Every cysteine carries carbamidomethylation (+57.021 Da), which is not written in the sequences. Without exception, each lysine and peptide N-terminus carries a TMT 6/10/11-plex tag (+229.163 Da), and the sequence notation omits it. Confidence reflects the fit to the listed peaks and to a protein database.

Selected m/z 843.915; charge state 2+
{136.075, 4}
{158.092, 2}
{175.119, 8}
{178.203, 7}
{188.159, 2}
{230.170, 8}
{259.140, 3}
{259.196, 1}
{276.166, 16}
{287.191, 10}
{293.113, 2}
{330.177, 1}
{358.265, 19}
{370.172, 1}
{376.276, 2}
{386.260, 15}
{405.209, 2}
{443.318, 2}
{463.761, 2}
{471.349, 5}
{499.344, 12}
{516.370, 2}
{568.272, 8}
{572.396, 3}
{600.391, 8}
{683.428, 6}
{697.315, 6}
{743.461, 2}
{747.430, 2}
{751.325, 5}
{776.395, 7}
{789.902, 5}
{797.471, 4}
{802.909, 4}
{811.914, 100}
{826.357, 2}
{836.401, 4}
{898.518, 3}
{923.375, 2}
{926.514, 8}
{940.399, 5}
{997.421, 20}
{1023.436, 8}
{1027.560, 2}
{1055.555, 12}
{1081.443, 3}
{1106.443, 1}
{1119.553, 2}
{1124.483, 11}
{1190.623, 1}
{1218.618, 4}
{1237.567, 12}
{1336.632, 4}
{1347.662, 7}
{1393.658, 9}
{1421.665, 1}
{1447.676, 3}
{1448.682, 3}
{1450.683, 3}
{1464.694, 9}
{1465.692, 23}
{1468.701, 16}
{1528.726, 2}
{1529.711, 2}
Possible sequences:
1) GVITM[+15.9949]NEEYETR, probability 0.99
Mods: oxidation on M5 | Molecular formula: C68[13C]4H116N17[15N]O26S | Share of listed intensity explained: 70% | Source protein: Phosphatidylglycerophosphatase and protein-tyrosine phosphatase 1 (Ptpmt1, Q66GT5) | Protein's organism: Mus musculus | Order not fixed by the main ion series: none
Matched peaks: 175.119 y1, 276.166 y2, 405.209 y3, 568.272 y4, 697.315 y5, 826.357 y6, 940.399 y7, 287.191 b1, 386.260 b2, 499.344 b3, 600.391 b4, 747.430 b5, 1119.553 b8, 158.092 y1-NH3, 259.140 y2-NH3, 923.375 y7-NH3, 1023.436 y8-CH4SO, 1124.483 y9-CH4SO, 1237.567 y10-CH4SO, 1336.632 y11-CH4SO, 683.428 b5-CH4SO, 797.471 b6-CH4SO, 926.514 b7-CH4SO, 1055.555 b8-CH4SO, 1218.618 b9-CH4SO, 1347.662 b10-CH4SO, 1393.658 b10-H2O, 259.196 a1, 358.265 a2, 471.349 a3, 572.396 a4, 811.914 precursor-CH4SO++, 136.075 Imm-Y, 230.170 tag ion

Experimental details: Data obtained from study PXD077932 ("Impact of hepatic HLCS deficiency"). The sample is from Mus musculus. Sample conditions: run type: fraction series; material: liver; genotype: Hlcs floxed; time: 24 h fasted; tmt mix: eGFP-injected control and iCre-injected Hlcs liver knockout; fraction: 24. Peptides were produced with trypsin as the protease. The instrument in this experiment was Orbitrap Fusion Lumos; ions were fragmented by HCD.